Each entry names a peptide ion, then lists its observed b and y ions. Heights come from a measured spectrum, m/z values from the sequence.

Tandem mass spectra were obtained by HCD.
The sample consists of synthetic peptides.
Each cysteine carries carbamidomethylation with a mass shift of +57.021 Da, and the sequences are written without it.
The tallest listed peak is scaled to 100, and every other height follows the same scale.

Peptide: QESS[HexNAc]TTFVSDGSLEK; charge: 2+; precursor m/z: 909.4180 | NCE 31
147.113 | 9 <y1>
258.108 | 24 <b2>
276.155 | 7 <y2>
345.140 | 14 <b3>
533.293 | 47 <y5>
648.320 | 21 <y6>
735.352 | 100 <y7>
834.420 | 68 <y8>
981.489 | 66 <y9>
1082.536 | 57 <y10>
1183.584 | 44 <y11>

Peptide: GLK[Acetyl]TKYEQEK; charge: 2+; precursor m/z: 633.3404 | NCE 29
147.113 | 23 <y1>
171.113 | 15 <b2>
276.155 | 13 <y2>
341.218 | 52 <b3>
404.214 | 11 <y3>
442.266 | 13 <b4>
533.257 | 14 <y4>
548.288 | 100 <y8^2>
560.288 | 2 <b9^2>
570.361 | 3 <b5>
604.830 | 15 <y9^2>
696.320 | 42 <y5>
733.424 | 9 <b6>
824.415 | 31 <y6>
862.467 | 15 <b7>
925.463 | 94 <y7>
990.525 | 11 <b8>
1095.568 | 29 <y8>
1119.568 | 13 <b9>

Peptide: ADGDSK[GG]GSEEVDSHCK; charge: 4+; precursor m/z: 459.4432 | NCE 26
187.071 | 46 <b2>
244.093 | 4 <b3>
266.121 | 15 <y4^2>
307.143 | 17 <y2>
323.634 | 11 <y5^2>
359.120 | 6 <b4>
373.169 | 14 <y6^2>
437.690 | 12 <y7^2>
444.202 | 7 <y3>
492.884 | 40 <y12^3>
502.211 | 22 <y8^2>
531.234 | 56 <y4>
545.718 | 23 <b10^2>
550.234 | 83 <y14^3>
563.553 | 8 <b15^3>
574.238 | 100 <y10^2>
588.576 | 55 <y15^3>
646.261 | 43 <y5>
695.307 | 13 <y11^2>
738.823 | 17 <y12^2>
745.330 | 27 <y6>
796.336 | 13 <y13^2>
874.372 | 13 <y7>
1003.415 | 5 <y8>

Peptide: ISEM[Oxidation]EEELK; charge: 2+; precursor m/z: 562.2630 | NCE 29
147.113 | 12 <y1>
201.123 | 19 <b2>
260.197 | 13 <y2>
389.239 | 6 <y3>
397.684 | 4 <y6^2>
462.205 | 5 <y7^2>
477.201 | 2 <b4>
505.721 | 13 <y8^2>
518.282 | 9 <y4>
647.325 | 16 <y5>
794.360 | 25 <y6>
864.329 | 3 <b7>
923.403 | 37 <y7>
1010.435 | 100 <y8>

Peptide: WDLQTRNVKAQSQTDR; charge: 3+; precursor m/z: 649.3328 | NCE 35
175.119 | 62 <y1>
290.146 | 5 <y2>
302.114 | 36 <b2>
391.194 | 10 <y3>
415.198 | 6 <b3>
457.728 | 2 <b7^2>
467.241 | 9 <y8^2>
519.252 | 12 <y4>
606.284 | 53 <y5>
606.828 | 14 <b10^2>
651.847 | 6 <y11^2>
670.857 | 1 <b11^2>
702.371 | 23 <y12^2>
734.343 | 41 <y6>
766.400 | 33 <y13^2>
800.405 | 5 <b6>
805.380 | 84 <y7>
822.942 | 80 <y14^2>
828.926 | 4 <b14^2>
880.456 | 100 <y15^2>
886.440 | 19 <b15^2>
914.448 | 10 <b7>
933.475 | 20 <y8>
1013.516 | 12 <b8>
1032.543 | 4 <y9>
1141.611 | 6 <b9>
1146.586 | 4 <y10>

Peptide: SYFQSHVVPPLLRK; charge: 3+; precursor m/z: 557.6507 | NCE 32
147.113 | 2 <y1>
251.103 | 29 <b2>
303.214 | 2 <y2>
313.721 | 13 <y5^2>
362.247 | 71 <y6^2>
375.664 | 5 <b6^2>
398.171 | 2 <b3>
416.298 | 4 <y3>
425.198 | 4 <b7^2>
529.382 | 6 <y4>
529.845 | 8 <y9^2>
573.361 | 9 <y10^2>
626.435 | 44 <y5>
637.391 | 5 <y11^2>
710.925 | 57 <y12^2>
723.488 | 100 <y6>
750.321 | 12 <b6>
792.456 | 3 <y13^2>
822.556 | 22 <y7>
849.389 | 20 <b7>
921.624 | 10 <y8>
948.457 | 12 <b8>
1058.683 | 2 <y9>
1145.715 | 3 <y10>

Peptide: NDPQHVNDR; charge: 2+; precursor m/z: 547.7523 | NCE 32
175.119 | 10 <y1>
230.077 | 9 <b2>
320.662 | 9 <y5^2>
327.130 | 3 <b3>
384.691 | 2 <y6^2>
404.189 | 9 <y3>
433.217 | 100 <y7^2>
490.731 | 10 <y8^2>
503.257 | 16 <y4>
592.247 | 2 <b5>
640.316 | 37 <y5>
691.316 | 5 <b6>
768.375 | 9 <y6>
865.427 | 26 <y7>

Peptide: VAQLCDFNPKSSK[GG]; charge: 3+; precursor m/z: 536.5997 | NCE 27
171.113 | 76 <b2>
261.156 | 27 <y1>
299.171 | 79 <b3>
330.687 | 19 <y5^2>
348.188 | 14 <y2>
387.709 | 6 <y6^2>
412.255 | 18 <b4>
435.220 | 15 <y3>
518.757 | 9 <y8^2>
563.315 | 6 <y4>
598.772 | 71 <y9^2>
655.314 | 70 <y10^2>
660.367 | 100 <y5>
674.322 | 7 <b12^2>
687.313 | 14 <b6>
719.343 | 32 <y11^2>
754.862 | 29 <y12^2>
774.410 | 31 <y6>
834.381 | 7 <b7>
921.479 | 18 <y7>
1036.506 | 30 <y8>
1196.536 | 27 <y9>
1309.620 | 6 <y10>